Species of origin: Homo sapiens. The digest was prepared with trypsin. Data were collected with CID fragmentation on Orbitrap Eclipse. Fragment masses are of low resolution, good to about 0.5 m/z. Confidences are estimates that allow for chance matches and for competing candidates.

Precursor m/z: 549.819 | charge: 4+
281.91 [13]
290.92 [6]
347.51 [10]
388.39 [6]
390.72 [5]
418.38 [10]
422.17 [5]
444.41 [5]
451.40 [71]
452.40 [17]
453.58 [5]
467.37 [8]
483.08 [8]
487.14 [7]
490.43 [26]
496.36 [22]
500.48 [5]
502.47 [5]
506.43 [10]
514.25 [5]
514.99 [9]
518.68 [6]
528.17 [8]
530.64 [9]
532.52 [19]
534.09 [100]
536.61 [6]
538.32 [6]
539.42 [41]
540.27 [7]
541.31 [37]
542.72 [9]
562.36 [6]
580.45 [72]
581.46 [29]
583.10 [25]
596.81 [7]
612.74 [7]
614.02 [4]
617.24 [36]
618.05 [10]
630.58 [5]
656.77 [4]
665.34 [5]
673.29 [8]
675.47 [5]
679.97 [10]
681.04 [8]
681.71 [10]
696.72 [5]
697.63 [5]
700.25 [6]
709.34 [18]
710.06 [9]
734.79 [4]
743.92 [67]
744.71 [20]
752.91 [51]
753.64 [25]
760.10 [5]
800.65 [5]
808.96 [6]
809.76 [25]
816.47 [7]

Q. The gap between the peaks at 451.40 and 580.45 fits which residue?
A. The match is glutamate (E): gap 129.05, residue mass 129.04.

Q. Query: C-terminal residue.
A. K, that is, lysine.

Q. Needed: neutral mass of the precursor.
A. Mass (neutral) 2195.247 Da, computed as (m/z − 1.00728) × 4.

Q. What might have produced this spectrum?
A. (tmtpro)-RITSPLMEPSSIEK(tmtpro)
Match confidence: 0.98

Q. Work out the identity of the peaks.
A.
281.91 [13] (?)
290.92 [6] (?)
347.51 [10] (y3 2+)
388.39 [6] (?)
390.72 [5] (?)
418.38 [10] (?)
422.17 [5] (?)
444.41 [5] (?)
451.40 [71] (y1)
452.40 [17] (y1 isotope)
453.58 [5] (?)
467.37 [8] (?)
483.08 [8] (y6 2+)
487.14 [7] (?)
490.43 [26] (?)
496.36 [22] (?)
500.48 [5] (?)
502.47 [5] (?)
506.43 [10] (?)
514.25 [5] (?)
514.99 [9] (?)
518.68 [6] (?)
528.17 [8] (?)
530.64 [9] (?)
532.52 [19] (?)
534.09 [100] (?)
536.61 [6] (?)
538.32 [6] (?)
539.42 [41] (?)
540.27 [7] (?)
541.31 [37] (?)
542.72 [9] (?)
562.36 [6] (y2-H2O)
580.45 [72] (y2)
581.46 [29] (y2 isotope)
583.10 [25] (?)
596.81 [7] (?)
612.74 [7] (?)
614.02 [4] (?)
617.24 [36] (b8 2+)
618.05 [10] (?)
630.58 [5] (?)
656.77 [4] (?)
665.34 [5] (b9 2+)
673.29 [8] (?)
675.47 [5] (?)
679.97 [10] (?)
681.04 [8] (?)
681.71 [10] (?)
696.72 [5] (?)
697.63 [5] (?)
700.25 [6] (?)
709.34 [18] (?)
710.06 [9] (?)
734.79 [4] (?)
743.92 [67] (?)
744.71 [20] (?)
752.91 [51] (b11 2+)
753.64 [25] (?)
760.10 [5] (?)
800.65 [5] (?)
808.96 [6] (b12 2+)
809.76 [25] (?)
816.47 [7] (?)